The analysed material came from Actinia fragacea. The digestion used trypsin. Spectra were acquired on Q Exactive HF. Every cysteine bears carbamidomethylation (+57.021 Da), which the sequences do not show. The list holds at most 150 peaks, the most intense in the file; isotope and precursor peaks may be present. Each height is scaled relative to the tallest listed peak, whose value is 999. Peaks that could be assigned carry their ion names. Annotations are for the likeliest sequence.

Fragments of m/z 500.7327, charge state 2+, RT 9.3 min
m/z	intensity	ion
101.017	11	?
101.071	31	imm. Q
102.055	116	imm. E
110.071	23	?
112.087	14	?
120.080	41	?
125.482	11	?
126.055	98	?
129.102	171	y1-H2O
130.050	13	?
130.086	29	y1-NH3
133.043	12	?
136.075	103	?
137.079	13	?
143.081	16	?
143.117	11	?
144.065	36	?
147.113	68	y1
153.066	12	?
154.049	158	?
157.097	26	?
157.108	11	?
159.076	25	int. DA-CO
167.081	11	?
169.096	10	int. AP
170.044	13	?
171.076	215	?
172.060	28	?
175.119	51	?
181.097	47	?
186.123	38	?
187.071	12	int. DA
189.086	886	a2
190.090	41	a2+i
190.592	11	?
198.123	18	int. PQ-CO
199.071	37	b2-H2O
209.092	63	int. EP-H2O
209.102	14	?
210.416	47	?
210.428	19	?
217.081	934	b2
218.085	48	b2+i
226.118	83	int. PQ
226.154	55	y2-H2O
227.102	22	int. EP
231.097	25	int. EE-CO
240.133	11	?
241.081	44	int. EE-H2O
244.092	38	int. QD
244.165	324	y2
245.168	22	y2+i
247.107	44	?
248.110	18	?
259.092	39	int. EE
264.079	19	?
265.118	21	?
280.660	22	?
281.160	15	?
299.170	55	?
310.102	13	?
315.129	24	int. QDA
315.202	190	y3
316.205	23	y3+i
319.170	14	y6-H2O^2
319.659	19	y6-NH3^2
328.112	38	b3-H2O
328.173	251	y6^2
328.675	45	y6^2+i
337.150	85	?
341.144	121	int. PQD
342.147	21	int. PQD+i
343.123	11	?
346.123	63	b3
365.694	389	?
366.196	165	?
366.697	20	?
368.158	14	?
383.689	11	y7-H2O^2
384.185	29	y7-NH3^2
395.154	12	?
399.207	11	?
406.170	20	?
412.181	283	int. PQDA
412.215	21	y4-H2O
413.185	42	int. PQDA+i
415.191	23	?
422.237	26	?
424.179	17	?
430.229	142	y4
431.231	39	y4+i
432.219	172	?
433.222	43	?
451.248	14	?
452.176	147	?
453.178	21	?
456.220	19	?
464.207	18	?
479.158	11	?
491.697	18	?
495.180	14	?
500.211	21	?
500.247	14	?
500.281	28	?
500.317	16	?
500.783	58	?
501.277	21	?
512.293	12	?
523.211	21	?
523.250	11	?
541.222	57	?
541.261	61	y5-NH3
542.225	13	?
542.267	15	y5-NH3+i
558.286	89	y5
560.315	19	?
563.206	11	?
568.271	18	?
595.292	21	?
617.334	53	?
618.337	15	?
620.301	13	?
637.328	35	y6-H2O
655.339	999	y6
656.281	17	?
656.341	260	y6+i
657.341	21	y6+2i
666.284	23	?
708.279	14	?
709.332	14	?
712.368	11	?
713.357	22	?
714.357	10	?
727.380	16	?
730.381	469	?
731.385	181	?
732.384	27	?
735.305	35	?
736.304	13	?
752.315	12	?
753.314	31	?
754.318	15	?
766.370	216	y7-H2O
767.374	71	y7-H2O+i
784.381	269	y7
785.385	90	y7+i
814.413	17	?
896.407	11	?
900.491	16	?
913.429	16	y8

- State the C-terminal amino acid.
  K (lysine).

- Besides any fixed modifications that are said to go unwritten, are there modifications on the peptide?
  No modifications to list.

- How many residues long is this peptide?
  A total of 9 residues.

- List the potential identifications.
  SEEPQDAPK
Estimated confidence: 0.99

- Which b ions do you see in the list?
  b2 and b3.

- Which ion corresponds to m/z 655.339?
  That's y6 at m/z 655.339, in other words the last 6 residues (PQDAPK), charge 1+.

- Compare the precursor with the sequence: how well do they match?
  The computed m/z is 500.7327; the error is therefore -0.1 ppm.